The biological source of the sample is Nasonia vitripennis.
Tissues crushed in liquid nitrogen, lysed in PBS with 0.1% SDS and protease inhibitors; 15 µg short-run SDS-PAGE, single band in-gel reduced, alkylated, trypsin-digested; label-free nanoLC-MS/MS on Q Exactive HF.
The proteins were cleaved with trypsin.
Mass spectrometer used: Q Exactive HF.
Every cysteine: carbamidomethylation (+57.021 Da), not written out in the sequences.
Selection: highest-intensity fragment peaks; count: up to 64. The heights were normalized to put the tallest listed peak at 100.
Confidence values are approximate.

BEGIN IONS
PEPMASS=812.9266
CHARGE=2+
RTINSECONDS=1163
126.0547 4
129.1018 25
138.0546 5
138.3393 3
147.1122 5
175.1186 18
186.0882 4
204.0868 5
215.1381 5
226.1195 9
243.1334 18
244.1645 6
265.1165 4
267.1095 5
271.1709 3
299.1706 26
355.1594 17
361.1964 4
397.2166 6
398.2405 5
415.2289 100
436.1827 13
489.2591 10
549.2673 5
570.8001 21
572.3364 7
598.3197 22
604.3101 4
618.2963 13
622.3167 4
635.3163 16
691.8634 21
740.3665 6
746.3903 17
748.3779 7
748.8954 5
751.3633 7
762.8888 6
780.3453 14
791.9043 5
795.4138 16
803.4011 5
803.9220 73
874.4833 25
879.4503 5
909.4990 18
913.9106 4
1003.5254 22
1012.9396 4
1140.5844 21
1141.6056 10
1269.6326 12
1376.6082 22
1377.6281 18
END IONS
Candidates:
1. ELIEHEKKEQWR - confident, 99%
Formula: C72H113N21O22
Monoisotopic mass: 1623.8369 Da
Matched intensity: 44%
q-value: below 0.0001
Protein match: ATP synthase subunit b (100124008, A0A7M6UW33)
Location: 137-148
Species: Nasonia vitripennis
Neutral mass: 1623.839 Da
Residues whose order the peaks leave open: E1-L2
Ion assignments:
mz,ion
175.1186,y1
215.1381,a2
243.1334,b2
267.1095,int. EH
361.1964,y2
489.2591,y3
570.8001,y8++
604.3101,b5-H2O
618.2963,y4
622.3167,b5
635.3163,y9++
691.8634,y10++
746.3903,y5
751.3633,b6
803.9220,prec-H2O++
874.4833,y6
879.4503,b7
1003.5254,y7
1140.5844,y8
1269.6326,y9